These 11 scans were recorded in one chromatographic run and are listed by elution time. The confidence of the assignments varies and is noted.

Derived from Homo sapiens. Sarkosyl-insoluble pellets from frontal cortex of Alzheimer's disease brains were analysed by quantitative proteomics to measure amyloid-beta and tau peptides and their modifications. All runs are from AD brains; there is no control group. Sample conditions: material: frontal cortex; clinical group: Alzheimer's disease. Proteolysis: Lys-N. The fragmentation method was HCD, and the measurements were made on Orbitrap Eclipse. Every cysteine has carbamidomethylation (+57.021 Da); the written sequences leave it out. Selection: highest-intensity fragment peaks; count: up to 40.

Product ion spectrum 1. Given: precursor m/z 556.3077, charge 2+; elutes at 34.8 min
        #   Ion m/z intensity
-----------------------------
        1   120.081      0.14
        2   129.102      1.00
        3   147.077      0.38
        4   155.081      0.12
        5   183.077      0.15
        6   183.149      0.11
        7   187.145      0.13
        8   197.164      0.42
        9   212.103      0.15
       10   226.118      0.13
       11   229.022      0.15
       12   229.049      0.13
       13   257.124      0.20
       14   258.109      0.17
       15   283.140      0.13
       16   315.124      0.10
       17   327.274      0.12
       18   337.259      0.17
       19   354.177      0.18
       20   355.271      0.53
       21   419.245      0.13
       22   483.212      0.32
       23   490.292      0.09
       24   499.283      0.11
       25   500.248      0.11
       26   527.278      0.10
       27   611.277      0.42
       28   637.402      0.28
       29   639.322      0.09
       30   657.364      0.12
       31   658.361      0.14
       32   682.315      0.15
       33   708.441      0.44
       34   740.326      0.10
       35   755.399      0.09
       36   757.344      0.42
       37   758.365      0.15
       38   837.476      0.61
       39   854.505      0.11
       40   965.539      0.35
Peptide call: KILPGGAAEQAG
Posterior probability: 90%
Calculated mass: 1110.6033 Da | Intensity explained: 50% | Organism: Homo sapiens
Annotation:
147.077 → y2
155.081 → int. PG
212.103 → int. PGG
257.124 → y3-H2O
258.109 → y3-NH3
283.140 → int. PGGA
327.274 → a3
337.259 → b3-H2O
354.177 → int. PGGAA
355.271 → b3
419.245 → b9^2
637.402 → b7
708.441 → b8
740.326 → y9-NH3
757.344 → y9
837.476 → b9
965.539 → b10

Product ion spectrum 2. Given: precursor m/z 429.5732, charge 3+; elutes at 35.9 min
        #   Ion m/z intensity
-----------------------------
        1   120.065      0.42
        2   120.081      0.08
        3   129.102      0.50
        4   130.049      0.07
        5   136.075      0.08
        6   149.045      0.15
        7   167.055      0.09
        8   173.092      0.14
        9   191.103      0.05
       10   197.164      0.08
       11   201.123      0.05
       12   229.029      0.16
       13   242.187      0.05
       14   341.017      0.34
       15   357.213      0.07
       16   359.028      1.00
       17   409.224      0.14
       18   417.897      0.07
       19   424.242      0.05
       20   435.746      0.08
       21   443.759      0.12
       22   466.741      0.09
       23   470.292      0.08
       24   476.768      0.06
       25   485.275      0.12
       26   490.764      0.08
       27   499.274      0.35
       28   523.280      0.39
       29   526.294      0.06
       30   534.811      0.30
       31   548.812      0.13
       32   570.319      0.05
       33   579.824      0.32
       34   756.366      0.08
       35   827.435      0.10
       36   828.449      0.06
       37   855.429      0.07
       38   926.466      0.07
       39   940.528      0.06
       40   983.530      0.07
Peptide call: KIDLENRQVAT
Posterior probability: 99%
Calculated mass: 1285.6990 Da | Intensity explained: 22% | Organism: Homo sapiens
Annotation:
120.065 → y1
173.092 → y2-H2O
191.103 → y2
242.187 → b2
357.213 → b3
470.292 → b4
490.764 → b8-NH3^2
499.274 → b8^2
548.812 → b9^2

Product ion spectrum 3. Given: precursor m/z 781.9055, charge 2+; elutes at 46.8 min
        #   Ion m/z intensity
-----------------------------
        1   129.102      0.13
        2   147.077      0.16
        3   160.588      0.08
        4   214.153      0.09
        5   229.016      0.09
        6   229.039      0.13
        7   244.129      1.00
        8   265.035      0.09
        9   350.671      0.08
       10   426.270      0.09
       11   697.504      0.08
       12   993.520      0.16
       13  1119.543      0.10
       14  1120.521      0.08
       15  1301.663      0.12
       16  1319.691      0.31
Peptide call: KTITPPEPEPTGAPQ
Posterior probability: 90%
Calculated mass: 1561.7988 Da | Intensity explained: 70% | Organism: Homo sapiens
Annotation:
147.077 → y1
244.129 → y2
426.270 → b4-H2O
993.520 → b9
1119.543 → y11
1301.663 → b13-H2O
1319.691 → b13

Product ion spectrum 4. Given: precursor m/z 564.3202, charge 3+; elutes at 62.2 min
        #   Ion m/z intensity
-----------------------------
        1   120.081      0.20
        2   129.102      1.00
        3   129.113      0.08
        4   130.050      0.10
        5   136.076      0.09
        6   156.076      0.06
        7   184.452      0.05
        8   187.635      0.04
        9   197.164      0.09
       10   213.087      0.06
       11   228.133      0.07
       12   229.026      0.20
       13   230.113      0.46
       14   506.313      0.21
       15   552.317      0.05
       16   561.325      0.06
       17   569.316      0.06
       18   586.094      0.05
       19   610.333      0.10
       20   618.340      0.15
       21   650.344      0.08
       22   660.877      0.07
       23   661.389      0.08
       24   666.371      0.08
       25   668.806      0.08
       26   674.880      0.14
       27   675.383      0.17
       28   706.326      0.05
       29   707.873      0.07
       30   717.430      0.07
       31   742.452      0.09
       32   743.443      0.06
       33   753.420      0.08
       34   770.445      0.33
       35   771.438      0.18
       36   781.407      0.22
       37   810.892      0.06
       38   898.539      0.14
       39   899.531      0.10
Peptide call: KLDSGKELHINLIPN
Posterior probability: 90%
Calculated mass: 1689.9414 Da | Intensity explained: 26%
Annotation:
213.087 → y2-NH3
230.113 → y2
552.317 → b10-H2O^2
561.325 → b10^2
618.340 → b11^2
666.371 → y6-NH3
674.880 → b12^2
675.383 → b12^2+i
771.438 → b14-NH3^2

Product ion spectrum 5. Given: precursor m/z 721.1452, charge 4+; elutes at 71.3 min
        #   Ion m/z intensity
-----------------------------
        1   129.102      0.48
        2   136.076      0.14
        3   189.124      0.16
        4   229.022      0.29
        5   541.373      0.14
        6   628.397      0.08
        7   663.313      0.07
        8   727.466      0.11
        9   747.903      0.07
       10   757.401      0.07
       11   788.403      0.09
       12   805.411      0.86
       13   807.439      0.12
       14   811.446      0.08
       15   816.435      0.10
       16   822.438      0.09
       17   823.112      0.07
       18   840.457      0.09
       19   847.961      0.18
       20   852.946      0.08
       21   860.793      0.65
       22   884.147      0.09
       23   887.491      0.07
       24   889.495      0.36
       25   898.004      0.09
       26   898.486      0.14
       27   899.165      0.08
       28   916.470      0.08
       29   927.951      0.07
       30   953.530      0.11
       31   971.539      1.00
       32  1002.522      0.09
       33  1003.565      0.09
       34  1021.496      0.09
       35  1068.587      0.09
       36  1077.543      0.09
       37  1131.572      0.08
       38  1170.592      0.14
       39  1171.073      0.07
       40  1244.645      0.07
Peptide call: KLSVISVEDPPQRTAGVKVETTEDLVA
Posterior probability: 90%
Calculated mass: 2880.5444 Da | Intensity explained: 43% | Organism: Homo sapiens
Annotation:
189.124 → y2
541.373 → b5
628.397 → b6
727.466 → b7
811.446 → b15^2
822.438 → b23^3
860.793 → b24^3
889.495 → b17^2
898.486 → b25^3
953.530 → b18^2
971.539 → b9
1068.587 → b10

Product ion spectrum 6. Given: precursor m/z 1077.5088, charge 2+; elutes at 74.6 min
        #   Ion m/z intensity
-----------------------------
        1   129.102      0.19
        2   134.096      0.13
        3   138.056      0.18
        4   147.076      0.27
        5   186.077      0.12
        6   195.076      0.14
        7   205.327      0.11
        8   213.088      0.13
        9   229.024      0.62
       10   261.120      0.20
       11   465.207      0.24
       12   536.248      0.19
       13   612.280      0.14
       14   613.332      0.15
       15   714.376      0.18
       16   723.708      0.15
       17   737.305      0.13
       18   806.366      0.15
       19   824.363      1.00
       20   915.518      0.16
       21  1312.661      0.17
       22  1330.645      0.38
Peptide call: KIGGDAATTVNNSTPDFGFGGQ
Posterior probability: 90%
Calculated mass: 2153.0025 Da | Intensity explained: 56% | Organism: Homo sapiens
Annotation:
147.076 → y1
213.088 → int. PD
261.120 → y3
465.207 → y5
612.280 → y6
613.332 → b7
714.376 → b8
824.363 → y8
1312.661 → b14-H2O
1330.645 → b14

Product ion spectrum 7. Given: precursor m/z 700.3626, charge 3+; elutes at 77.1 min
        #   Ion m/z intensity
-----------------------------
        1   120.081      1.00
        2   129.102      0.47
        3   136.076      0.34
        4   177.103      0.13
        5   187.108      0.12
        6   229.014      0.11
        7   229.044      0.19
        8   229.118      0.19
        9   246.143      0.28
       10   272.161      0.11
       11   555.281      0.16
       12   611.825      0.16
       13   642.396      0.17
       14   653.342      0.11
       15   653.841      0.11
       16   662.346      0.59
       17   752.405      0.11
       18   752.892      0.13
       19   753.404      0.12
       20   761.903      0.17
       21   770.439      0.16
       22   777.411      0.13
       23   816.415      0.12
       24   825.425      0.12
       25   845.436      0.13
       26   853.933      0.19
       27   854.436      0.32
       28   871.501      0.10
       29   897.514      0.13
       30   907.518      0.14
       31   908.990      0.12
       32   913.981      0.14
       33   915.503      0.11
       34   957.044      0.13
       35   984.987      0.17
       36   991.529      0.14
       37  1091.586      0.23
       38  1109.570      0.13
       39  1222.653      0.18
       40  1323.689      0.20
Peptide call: KQLASEDISHITPTQGFNI
Posterior probability: 90%
Calculated mass: 2098.0695 Da | Intensity explained: 54% | Organism: Homo sapiens
Annotation:
120.081 → b2-H2O^2
229.118 → y2-NH3
246.143 → y2
555.281 → b10^2
611.825 → b11^2
653.342 → b12-H2O^2
653.841 → b12-NH3^2
662.346 → b12^2
752.405 → b14-H2O^2
752.892 → b14-NH3^2
816.415 → b15-H2O^2
825.425 → b15^2
845.436 → b16-NH3^2
853.933 → b16^2
854.436 → b16^2+i
1109.570 → b10
1222.653 → b11
1323.689 → b12
Probably co-isolated: KVNNASLIGLGYTQTLRPGV (3+), giving y3 272.161, y6 642.396, y8 871.501, b9 897.514, y10 1091.586

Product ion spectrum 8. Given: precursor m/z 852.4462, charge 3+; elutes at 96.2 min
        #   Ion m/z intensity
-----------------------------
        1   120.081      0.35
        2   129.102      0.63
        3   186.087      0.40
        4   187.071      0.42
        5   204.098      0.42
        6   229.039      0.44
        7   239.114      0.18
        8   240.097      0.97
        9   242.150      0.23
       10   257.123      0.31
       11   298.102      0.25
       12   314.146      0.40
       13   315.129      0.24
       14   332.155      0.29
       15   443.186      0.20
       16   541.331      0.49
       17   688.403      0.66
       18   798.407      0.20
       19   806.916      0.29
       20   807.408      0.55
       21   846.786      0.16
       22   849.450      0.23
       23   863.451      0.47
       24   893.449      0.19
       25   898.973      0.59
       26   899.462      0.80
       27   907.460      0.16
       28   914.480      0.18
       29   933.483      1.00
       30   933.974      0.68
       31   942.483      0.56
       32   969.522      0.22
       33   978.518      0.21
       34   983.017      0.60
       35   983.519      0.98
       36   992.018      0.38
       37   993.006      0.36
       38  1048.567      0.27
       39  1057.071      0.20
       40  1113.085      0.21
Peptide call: KALEVFPEFAAAHSNLASVLQQQG
Posterior probability: 90%
Calculated mass: 2554.3180 Da | Intensity explained: 64% | Organism: Homo sapiens
Annotation:
120.081 → F immonium
186.087 → y2-H2O
187.071 → y2-NH3
204.098 → y2
242.150 → int. LQ
257.123 → int. QQ
314.146 → y3-H2O
315.129 → y3-NH3
332.155 → y3
443.186 → y4-NH3
541.331 → b5
688.403 → b6
798.407 → b15-NH3^2
806.916 → b15^2
863.451 → b16^2
898.973 → b17^2
933.483 → b18-H2O^2
933.974 → b18-NH3^2
942.483 → b18^2
983.017 → b19-H2O^2
983.519 → b19-NH3^2
992.018 → b19^2
1048.567 → b20^2

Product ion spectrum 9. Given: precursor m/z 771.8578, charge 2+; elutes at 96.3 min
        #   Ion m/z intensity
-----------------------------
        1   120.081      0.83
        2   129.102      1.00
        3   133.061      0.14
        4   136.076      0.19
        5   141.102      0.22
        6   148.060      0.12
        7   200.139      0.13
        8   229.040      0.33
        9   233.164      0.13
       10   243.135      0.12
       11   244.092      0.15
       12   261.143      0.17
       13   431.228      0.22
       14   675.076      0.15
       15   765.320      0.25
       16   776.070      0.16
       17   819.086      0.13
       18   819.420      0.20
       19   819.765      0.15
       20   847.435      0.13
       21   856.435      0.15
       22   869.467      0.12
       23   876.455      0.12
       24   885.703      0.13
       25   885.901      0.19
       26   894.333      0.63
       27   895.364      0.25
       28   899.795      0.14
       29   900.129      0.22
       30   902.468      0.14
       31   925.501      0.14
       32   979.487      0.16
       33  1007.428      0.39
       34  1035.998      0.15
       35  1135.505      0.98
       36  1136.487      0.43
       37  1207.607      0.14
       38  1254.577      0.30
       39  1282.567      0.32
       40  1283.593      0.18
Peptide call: (+42.01)-SRSYNDELQFLE
Posterior probability: 90%
Calculated mass: 1541.6998 Da | Intensity explained: 36% | Organism: Homo sapiens
Annotation:
120.081 → F immonium
136.076 → Y immonium
148.060 → y1
243.135 → y2-H2O
261.143 → y2
765.320 → b6
1007.428 → b8
1135.505 → b9
1254.577 → a10
1282.567 → b10

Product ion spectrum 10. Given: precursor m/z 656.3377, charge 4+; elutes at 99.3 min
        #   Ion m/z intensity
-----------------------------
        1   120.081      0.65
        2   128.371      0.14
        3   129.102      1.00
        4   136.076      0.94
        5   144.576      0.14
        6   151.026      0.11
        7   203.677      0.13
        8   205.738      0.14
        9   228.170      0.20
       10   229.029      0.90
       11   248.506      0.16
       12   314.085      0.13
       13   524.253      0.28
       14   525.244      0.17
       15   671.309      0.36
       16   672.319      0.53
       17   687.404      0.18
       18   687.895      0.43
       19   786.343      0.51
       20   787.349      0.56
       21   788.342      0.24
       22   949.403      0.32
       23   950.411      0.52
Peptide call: KVPYSELGGKTLVMAVYDFDRFS
Posterior probability: 60%
Annotation:
120.081 → F immonium
136.076 → Y immonium
228.170 → b2
524.253 → y4
671.309 → y5
786.343 → y6
949.403 → y7

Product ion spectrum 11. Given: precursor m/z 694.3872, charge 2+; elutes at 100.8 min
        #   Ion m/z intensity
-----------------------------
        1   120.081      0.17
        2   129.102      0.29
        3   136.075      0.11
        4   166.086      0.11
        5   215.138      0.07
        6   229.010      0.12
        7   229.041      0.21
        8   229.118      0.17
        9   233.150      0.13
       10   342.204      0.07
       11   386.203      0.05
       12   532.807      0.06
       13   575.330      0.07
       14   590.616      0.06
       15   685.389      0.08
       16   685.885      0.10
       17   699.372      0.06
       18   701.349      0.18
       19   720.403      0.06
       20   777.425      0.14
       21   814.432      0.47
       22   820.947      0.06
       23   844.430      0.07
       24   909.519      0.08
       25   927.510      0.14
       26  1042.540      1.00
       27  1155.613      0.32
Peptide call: KGVDEATIIDILT
Posterior probability: 90%
Calculated mass: 1386.7606 Da | Intensity explained: 63% | Organism: Homo sapiens
Annotation:
215.138 → y2-H2O
229.118 → int. ID
233.150 → y2
342.204 → int. IID
685.389 → parent-H2O^2
685.885 → parent-NH3^2
701.349 → b7
814.432 → b8
909.519 → b9-H2O
927.510 → b9
1042.540 → b10
1155.613 → b11